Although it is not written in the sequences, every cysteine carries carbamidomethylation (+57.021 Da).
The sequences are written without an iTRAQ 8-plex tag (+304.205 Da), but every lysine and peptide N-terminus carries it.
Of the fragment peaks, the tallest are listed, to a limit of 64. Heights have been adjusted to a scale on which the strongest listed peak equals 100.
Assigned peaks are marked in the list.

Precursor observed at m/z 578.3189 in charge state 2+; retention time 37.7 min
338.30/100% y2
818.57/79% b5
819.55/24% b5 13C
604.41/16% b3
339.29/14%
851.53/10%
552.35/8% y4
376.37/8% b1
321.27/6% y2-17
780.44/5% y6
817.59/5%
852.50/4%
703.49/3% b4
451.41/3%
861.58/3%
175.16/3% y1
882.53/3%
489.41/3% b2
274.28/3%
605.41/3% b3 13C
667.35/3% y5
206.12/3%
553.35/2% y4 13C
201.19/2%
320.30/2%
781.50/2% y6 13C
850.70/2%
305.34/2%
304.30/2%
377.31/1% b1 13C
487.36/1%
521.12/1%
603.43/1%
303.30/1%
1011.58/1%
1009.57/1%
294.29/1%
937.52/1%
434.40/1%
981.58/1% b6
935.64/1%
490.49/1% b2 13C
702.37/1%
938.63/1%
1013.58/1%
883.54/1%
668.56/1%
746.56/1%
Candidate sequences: {"ALDVDYR": "almost certain, 99%"}
Modified residues: only the fixed ones
Calculated mass: 1154.6238 Da
Share of listed intensity explained: 78%
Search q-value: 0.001

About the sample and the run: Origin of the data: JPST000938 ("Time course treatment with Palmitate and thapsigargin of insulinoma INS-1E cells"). The sample was prepared from Rattus rattus. The sample: material: INS-1E insulinoma cells; strain: INS-1E. enzyme=trypsin. Acquisition details: instrument LTQ Orbitrap Velos, fragmentation CID. Expect fragment mass errors of up to 0.5 m/z.